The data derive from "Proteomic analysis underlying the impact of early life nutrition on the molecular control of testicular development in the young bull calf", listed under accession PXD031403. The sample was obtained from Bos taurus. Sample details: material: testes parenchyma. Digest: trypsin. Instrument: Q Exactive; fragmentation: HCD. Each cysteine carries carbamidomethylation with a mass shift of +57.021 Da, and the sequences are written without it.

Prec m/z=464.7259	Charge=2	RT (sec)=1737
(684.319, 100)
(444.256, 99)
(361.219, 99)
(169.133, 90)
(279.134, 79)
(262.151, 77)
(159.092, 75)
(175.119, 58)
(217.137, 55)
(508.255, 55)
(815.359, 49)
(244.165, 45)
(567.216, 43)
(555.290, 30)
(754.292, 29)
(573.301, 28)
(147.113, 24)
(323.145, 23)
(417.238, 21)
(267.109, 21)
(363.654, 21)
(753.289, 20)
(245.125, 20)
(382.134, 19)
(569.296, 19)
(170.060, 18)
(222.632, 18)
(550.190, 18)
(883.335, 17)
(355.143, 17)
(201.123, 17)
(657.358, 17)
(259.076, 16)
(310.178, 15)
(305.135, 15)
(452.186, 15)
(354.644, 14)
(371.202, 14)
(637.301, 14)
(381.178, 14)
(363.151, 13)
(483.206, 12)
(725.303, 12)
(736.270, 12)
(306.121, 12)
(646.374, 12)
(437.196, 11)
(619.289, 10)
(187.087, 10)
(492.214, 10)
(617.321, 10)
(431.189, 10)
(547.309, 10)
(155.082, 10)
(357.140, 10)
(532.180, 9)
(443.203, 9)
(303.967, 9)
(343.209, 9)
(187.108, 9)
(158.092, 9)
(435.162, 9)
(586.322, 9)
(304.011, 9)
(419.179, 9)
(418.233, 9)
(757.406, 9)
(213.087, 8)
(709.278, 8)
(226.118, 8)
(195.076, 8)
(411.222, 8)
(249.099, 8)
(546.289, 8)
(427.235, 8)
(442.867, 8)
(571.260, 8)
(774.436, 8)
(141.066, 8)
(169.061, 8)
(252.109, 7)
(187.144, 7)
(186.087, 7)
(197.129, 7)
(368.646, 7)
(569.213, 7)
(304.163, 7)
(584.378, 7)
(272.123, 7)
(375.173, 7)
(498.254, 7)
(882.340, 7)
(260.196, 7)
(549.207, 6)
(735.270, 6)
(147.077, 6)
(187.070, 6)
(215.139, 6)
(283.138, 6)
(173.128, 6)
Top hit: LMDASTYK
Conf.: fairly high
PTMs: none
Calculated mass: 927.4372 Da
Precursor mass error: +0.1 ppm
Intensity explained: 15%
Bond coverage: 7 of 7
Observed mass: 927.437 Da
Residues the ladder does not order: none
Interpreted peaks: 147.113 y1, 217.137 a2, 310.178 y2, 411.222 y3, 431.189 b4, 498.254 y4, 569.296 y5, 684.319 y6, 815.359 y7
Another precursor seems to contribute: ANHEDWEM[+15.9949]VSR, 3+, precursor 463.87. Ions: 175.119 y1, 186.087 b2, 262.151 y2, 323.145 b3, 361.219 y3, 452.186 b4, 508.255 y4, 567.216 b5, 637.301 y5, 753.289 b6, 882.340 b7